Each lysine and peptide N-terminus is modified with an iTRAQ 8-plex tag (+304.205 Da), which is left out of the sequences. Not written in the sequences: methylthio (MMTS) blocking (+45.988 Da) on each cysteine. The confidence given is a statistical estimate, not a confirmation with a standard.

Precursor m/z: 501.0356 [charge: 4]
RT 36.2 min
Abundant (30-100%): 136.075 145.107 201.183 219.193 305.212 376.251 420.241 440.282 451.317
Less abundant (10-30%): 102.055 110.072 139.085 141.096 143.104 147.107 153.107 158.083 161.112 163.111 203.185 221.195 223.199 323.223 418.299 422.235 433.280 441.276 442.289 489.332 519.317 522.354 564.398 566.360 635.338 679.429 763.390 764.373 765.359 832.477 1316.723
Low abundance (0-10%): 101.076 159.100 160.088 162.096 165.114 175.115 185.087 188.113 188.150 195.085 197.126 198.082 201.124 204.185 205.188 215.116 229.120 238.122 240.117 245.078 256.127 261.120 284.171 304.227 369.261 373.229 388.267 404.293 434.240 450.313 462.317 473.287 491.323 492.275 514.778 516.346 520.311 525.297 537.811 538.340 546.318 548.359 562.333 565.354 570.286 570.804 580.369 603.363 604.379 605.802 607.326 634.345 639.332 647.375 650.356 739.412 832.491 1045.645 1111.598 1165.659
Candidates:
* ERIEIEQNYAK (99%)
Modifications: only the fixed ones
Calculated mass: 2000.1152 Da
Bonds covered: 6 of 10
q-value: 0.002
From protein: Formin-binding protein 1-like (FNBP1L, Q5T0N5)
Position in protein: 34-44
Measured neutral mass: 2000.113 Da
Annotation: y1 = 451.317, y2 = 522.354, b4 = 832.477, b5++ = 473.287, b6++ = 537.811, b8 = 1316.723, b8-NH3++ = 650.356, Imm-E = 102.055, Imm-Y = 136.075, tag ion = 305.212

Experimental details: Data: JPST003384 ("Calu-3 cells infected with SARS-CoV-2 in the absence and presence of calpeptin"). Species of origin: Homo sapiens. Sample details: strain: Calu-3; material: cells. The digest was prepared with trypsin. Mass spectrometer used: TripleTOF 5600.